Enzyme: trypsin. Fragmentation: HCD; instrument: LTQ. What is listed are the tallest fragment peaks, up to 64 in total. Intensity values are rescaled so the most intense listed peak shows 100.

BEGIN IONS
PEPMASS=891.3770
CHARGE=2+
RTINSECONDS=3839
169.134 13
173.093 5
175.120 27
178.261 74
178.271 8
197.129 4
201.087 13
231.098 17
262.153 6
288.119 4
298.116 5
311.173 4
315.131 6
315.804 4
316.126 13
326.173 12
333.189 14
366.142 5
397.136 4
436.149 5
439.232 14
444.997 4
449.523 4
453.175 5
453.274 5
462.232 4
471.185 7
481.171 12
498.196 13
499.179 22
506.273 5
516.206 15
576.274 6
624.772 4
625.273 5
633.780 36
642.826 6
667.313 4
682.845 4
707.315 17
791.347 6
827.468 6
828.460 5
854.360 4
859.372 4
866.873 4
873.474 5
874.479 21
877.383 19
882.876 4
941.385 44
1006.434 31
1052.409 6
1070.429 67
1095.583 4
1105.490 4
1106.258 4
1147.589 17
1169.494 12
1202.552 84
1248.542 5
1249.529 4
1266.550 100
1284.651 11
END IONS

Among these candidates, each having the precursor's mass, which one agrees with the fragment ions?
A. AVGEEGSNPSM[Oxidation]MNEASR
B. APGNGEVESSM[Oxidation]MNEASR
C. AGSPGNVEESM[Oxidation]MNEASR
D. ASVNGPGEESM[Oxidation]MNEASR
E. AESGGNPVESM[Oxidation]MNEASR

Answer E: AESGGNPVESM[Oxidation]MNEASR. Counting the matched b and y ions gives 9 for A, 9 for B, 10 for C, 10 for D and 16 for E.

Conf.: very likely
Peak assignments:
- y11, 1266.550
- y11-CH4SO, 1202.552
- y9, 1070.429
- y8, 941.385
- y11^2+, 633.780
- y9-CH4SO, 1006.434
- y1, 175.120
- b6-NH3, 499.179
- y8-CH4SO, 877.383
- y6, 707.315
- b6, 516.206
- y3, 333.189
- b2, 201.087
- int SGGN, 316.126
- int PV-CO, 169.134
- b6-H2O, 498.196
- y10, 1169.494
- int PVE, 326.173
- y5, 576.274
- y9-H2O, 1052.409
- y2, 262.153
- y15^2+, 791.347
- int NEA, 315.131
- a2, 173.093
- y11-H2O, 1248.542
- y11-NH3^2+, 625.273
- y10-CH4SO, 1105.490
- y11-H2O^2+, 624.772
- y7, 854.360
- int PV, 197.129
- b3, 288.119
- y4, 462.232
- y11-NH3, 1249.529
- p-NH3^2+, 882.876
- int NPV, 311.173